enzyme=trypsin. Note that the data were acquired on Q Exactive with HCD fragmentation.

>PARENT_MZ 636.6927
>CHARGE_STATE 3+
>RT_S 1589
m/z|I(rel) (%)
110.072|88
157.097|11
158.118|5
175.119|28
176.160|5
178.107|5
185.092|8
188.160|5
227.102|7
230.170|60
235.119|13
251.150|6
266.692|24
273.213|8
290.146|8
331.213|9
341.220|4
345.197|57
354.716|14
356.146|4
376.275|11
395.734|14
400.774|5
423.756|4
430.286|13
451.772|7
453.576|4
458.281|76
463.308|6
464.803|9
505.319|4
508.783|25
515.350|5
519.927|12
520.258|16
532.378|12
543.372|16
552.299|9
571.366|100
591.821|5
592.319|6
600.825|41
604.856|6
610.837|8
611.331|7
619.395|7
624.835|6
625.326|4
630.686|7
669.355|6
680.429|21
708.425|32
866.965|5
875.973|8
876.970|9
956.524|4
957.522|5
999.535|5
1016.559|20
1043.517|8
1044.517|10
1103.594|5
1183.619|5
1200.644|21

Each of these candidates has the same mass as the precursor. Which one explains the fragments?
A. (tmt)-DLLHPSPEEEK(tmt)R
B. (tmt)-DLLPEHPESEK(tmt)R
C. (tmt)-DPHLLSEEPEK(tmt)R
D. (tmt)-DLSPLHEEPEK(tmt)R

Answer: A

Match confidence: very high
Explained peaks: {"110.072": "H immonium", "157.097": "internal PS-CO", "175.119": "y1", "185.092": "internal PS", "227.102": "internal PE", "230.170": "cleaved tag", "235.119": "internal HP", "251.150": "internal LH", "266.692": "y2^2", "331.213": "y3^2", "345.197": "b1", "354.716": "b4^2", "356.146": "internal PEE", "395.734": "y4^2", "430.286": "a2", "458.281": "b2", "508.783": "y6^2", "515.350": "y2-NH3", "532.378": "y2", "543.372": "a3", "552.299": "y7^2", "571.366": "b3", "591.821": "y8-H2O^2", "592.319": "y8-H2O^2 13C", "600.825": "y8^2", "630.686": "prec-H2O^3", "669.355": "y9^2", "680.429": "a4", "708.425": "b4", "999.535": "y6-NH3", "1016.559": "y6", "1103.594": "y7", "1183.619": "y8-NH3", "1200.644": "y8"}